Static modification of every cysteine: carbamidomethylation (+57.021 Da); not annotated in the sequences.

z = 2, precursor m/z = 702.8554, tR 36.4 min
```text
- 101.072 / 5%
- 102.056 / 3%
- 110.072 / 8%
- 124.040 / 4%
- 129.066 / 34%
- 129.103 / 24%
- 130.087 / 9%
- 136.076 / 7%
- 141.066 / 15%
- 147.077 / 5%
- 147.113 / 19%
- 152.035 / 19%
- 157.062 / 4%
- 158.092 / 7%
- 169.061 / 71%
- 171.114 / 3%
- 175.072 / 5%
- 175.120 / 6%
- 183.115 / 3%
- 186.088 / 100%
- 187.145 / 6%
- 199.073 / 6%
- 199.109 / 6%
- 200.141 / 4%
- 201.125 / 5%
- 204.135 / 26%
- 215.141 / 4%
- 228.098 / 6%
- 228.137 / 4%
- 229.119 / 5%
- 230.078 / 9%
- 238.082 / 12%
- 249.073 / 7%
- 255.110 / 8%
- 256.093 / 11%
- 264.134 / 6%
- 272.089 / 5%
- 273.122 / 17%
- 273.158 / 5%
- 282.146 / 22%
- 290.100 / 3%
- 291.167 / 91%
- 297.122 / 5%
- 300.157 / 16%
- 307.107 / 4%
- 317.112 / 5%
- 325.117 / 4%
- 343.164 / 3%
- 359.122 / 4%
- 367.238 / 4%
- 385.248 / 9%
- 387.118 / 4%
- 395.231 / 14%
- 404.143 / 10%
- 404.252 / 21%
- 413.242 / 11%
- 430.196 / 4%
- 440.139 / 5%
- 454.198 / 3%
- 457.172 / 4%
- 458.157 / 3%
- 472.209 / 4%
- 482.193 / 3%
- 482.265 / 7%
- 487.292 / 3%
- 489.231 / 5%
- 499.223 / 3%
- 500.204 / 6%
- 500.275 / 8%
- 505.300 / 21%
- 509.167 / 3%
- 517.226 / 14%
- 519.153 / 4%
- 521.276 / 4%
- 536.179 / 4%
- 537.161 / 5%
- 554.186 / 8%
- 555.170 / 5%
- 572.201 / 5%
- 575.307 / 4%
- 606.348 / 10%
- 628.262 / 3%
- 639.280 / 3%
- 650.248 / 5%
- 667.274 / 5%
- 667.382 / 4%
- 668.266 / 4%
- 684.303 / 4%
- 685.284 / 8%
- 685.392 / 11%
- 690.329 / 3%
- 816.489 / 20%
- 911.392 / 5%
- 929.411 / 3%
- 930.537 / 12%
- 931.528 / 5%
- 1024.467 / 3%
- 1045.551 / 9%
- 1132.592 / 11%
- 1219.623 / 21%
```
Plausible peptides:
  GQSSDNLPTTISGK	near certain
Modifications: none
Formula: C57H97N17O24
Calculated mass: 1403.6892 Da
Mass error: +5.0 ppm
Matched intensity: 69%
Measured neutral mass: 1403.696 Da
Residues the ladder does not order: G1-Q2, L7-P8
Peak assignments: 186.088: b2, 291.167: y3, 169.061: b2-NH3, 204.135: y2, 129.103: y1-H2O, 282.146: internal PTT-H2O, 505.300: y5, 404.252: y4, 1219.623: y12, 816.489: y8, 147.113: y1, 273.122: b3, 300.157: internal PTT, 930.537: y9, 685.392: y7-H2O, 256.093: b3-NH3, 1132.592: y11, 413.242: internal LPTT, 606.348: y6, 404.143: internal SSDN, 230.078: internal DN, 1045.551: y10, 130.087: y1-NH3, 255.110: b3-H2O, 500.275: internal PTTIS, 685.284: b7-NH3, 158.092: a2, 187.145: internal TI-CO, 199.109: internal PT, 101.072: immonium Q, 272.089: internal SSD-H2O, 175.072: internal SS, 201.125: internal IS, 317.112: internal SDN, 147.077: internal SS-CO, 572.201: b6-NH3, 273.158: y3-H2O, 215.141: internal TI, 157.062: internal SS-H2O, 430.196: internal SDNL, 200.141: internal NL-CO, 228.137: internal NL, 684.303: b7-H2O, 457.172: b5-H2O, 343.164: internal DNL, 487.292: y5-H2O, 290.100: internal SSD, 458.157: b5-NH3, 183.115: internal IS-H2O, 171.114: internal PT-CO

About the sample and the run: Species listed for the study: Candidatus Kuenenia stuttgartensis and Candidatus Brocadia sapporoensis. The sample: material: enrichment culture biomass. Peptides were produced with trypsin as the protease. Setup: Q Exactive, HCD.